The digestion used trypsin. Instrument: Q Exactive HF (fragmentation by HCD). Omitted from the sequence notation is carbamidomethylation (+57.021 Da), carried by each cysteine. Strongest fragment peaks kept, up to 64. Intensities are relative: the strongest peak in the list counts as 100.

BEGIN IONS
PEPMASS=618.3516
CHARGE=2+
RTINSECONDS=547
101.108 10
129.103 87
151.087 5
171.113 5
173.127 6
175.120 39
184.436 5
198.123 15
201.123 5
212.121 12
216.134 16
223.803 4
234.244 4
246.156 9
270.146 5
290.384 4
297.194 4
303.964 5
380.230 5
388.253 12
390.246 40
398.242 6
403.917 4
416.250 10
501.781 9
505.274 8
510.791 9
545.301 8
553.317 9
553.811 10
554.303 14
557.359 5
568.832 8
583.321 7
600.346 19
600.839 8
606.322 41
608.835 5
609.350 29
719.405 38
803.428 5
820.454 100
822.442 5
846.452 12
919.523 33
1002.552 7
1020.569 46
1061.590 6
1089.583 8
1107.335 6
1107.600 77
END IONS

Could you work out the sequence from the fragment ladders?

The precursor ion at m/z 618.3516 carries charge 2+, so its neutral mass is 1234.689 Da.

In the y series, reading runs from the C-terminus and begins at water plus a proton (19.018):
y1 175.120: +156.102 = R
y3 390.246: +215.126 = possibly K + S
y4 505.274: +115.028 = D
y5 606.322: +101.048 = T
y6 719.405: +113.083 = L/I
y7 820.454: +101.049 = T
y8 919.523: +99.069 = V
y9 1020.569: +101.046 = T
y10 1107.600: +87.031 = S
How far from the last y ion to MH+? 128.10 = K

b series | from N-terminus | start H+ (1.007):
b2 216.134: +215.127 = possibly K + S
b4 416.250: +200.116 = possibly L/I + S, or T + V
b ion 846.452: +430.202 = an unresolved gap
b ion 1061.590: +215.138 = possibly K + S
How far from the last b ion to MH+ minus water? 156.10 = R

From these steps alone: KSTVTLTD[gap 215.138]R. I and L are not distinguished.

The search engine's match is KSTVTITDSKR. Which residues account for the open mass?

215.138 = SK (calculated 215.127)
Total: 1234.688 Da calculated, 1234.689 Da from the precursor.

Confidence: confident, 99%
Peak labels: 175.120 y1 | 390.246 y3 | 505.274 y4 | 606.322 y5 | 719.405 y6 | 820.454 y7 | 919.523 y8 | 1020.569 y9 | 510.791 y9^2+ | 1107.600 y10 | 554.303 y10^2+ | 216.134 b2 | 416.250 b4 | 846.452 b8 | 1061.590 b10 | 803.428 y7-NH3 | 1002.552 y9-H2O | 501.781 y9-H2O^2+ | 1089.583 y10-H2O | 545.301 y10-H2O^2+ | 198.123 b2-H2O | 398.242 b4-H2O | 101.108 a1 | 388.253 a4 | 609.350 parent-H2O^2+ | 173.127 int TV-CO | 201.123 int TV